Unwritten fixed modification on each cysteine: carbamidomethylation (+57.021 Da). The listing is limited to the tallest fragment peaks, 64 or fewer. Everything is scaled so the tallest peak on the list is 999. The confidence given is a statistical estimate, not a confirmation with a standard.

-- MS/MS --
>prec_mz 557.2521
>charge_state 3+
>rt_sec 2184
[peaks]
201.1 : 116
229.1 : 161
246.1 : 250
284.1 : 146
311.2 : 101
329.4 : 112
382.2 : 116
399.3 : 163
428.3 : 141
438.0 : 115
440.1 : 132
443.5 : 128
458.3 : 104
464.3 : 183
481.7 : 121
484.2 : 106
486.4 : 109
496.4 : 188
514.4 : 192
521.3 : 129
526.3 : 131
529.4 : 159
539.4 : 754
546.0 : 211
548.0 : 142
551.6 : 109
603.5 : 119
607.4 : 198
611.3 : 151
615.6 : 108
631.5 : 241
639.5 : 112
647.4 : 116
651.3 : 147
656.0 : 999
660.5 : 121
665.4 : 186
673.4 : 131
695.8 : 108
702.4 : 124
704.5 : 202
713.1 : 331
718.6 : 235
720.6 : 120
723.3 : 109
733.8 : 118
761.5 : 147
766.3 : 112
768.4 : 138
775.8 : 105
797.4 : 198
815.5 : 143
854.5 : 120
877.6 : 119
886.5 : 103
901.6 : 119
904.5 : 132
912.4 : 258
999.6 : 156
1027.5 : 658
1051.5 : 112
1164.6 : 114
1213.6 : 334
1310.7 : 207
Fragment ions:
229.1,b_2-NH3 or b_4^2
246.1,b_2
399.3,y_6^2
428.3,b_7-H2O^2
440.1,b_4-NH3
496.4,y_4
514.4,y_8^2
521.3,b_8-H2O^2
607.4,y_9^2
611.3,y_5
656.0,y_10^2
713.1,y_11^2
797.4,y_6
912.4,y_7
1027.5,y_8
1213.6,y_9
1310.7,y_10
Best candidate: MNNPWDDWDHVLK
ID confidence: near certain, 99%
Also possible: none in contention
Calculated monoisotopic mass: 1668.7355 Da | Error: -0.6 ppm | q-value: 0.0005 | Measured neutral mass: 1668.734 Da

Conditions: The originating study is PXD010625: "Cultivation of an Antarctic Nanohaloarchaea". Protein digestion was performed with trypsin. Measurements were performed with Orbitrap Fusion Lumos as the instrument. Fragments were measured at unit resolution, so match them within 0.5 m/z.